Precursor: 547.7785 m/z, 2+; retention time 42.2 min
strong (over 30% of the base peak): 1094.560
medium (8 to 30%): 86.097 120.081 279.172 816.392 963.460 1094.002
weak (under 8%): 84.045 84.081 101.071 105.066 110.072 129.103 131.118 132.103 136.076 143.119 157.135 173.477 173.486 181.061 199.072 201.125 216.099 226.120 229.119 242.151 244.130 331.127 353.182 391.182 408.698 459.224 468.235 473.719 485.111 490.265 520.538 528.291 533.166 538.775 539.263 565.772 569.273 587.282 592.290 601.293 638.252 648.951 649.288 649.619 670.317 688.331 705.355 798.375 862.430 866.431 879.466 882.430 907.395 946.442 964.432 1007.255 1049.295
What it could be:
#1 SQDKQTQFL, 99%
Mods: none
Bond coverage: 7 of 8
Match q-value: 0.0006
Protein match: Integrator complex subunit 10 (INTS10, Q9NVR2)
Protein positions: 91-99
Species: Homo sapiens
Neutral mass: 1093.542 Da
Fragment assignments:
m/z 84.045: imm. Q-NH3
m/z 84.081: imm. K-NH3
m/z 86.097: imm. L/I
m/z 101.071: imm. Q
m/z 120.081: imm. F
m/z 132.103: y1
m/z 199.072: b2-NH3
m/z 216.099: b2
m/z 279.172: y2
m/z 331.127: b3
m/z 408.698: b7(2+)
m/z 459.224: b4
m/z 473.719: b8-NH3(2+)
m/z 490.265: y4-H2O
m/z 538.775: precursor-H2O(2+)
m/z 539.263: precursor-NH3(2+)
m/z 569.273: b5-H2O
m/z 587.282: b5
m/z 670.317: b6-H2O
m/z 688.331: b6
m/z 798.375: b7-H2O
m/z 816.392: b7
m/z 862.430: y7-NH3
m/z 879.466: y7
m/z 946.442: b8-NH3
m/z 963.460: b8
m/z 1094.560: precursor

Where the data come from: In terms of species, the sample is from Homo sapiens. Recorded for this sample: run type: fraction series; strain: SK-N-MC expressing HLA-A*02:01; material: cells; health: Ewing sarcoma; treatment: untreated; extract: HLA class I peptides (bb7.2 immunoprecipitation); fraction: 6. Prep note: protease digestion skipped. The data come from Orbitrap Fusion.